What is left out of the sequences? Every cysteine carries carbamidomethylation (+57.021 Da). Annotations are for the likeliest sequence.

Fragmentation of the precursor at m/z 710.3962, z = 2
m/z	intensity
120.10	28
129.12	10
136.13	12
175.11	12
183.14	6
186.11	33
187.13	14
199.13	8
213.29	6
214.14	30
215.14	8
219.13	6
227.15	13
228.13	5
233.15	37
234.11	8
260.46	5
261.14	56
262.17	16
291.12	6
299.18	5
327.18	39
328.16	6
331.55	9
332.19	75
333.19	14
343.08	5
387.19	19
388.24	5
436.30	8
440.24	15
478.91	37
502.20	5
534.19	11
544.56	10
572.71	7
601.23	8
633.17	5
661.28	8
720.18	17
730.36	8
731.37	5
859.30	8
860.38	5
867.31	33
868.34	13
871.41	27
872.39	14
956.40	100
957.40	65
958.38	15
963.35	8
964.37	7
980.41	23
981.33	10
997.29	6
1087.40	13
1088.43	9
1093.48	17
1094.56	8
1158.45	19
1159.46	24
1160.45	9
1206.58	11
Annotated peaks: 291.12 is y3, 534.19 is y5, 633.17 is y6, 720.18 is y7, 867.31 is y8, 980.41 is y9, 1093.48 is y10, 1206.58 is y11, 214.14 is b2, 327.18 is b3, 440.24 is b4, 963.35 is y9-NH3, 186.11 is a2, 299.18 is a3, 120.10 is immonium F, 868.34 is y8+i, 981.33 is y9+i, 1094.56 is y10+i
Proposed peptides:
  NVLLIFSVNESGK, 99%
Modifications: none; Molecular formula: C64H106N16O20; Calculated monoisotopic mass: 1418.7769 Da; Mass error: +0.6 ppm; Matched intensity: 29%; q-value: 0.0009; Organism: Drosophila melanogaster; Precursor neutral mass: 1418.778 Da

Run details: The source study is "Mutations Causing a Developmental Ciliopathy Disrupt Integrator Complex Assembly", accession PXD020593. The study's record names Drosophila melanogaster and Homo sapiens. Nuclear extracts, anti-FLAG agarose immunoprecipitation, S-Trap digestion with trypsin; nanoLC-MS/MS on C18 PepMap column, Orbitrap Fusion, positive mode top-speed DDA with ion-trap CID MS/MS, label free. Digest: trypsin. For these measurements the instrument was Orbitrap Fusion. Low-resolution MS/MS; allow 0.5 m/z on fragment masses.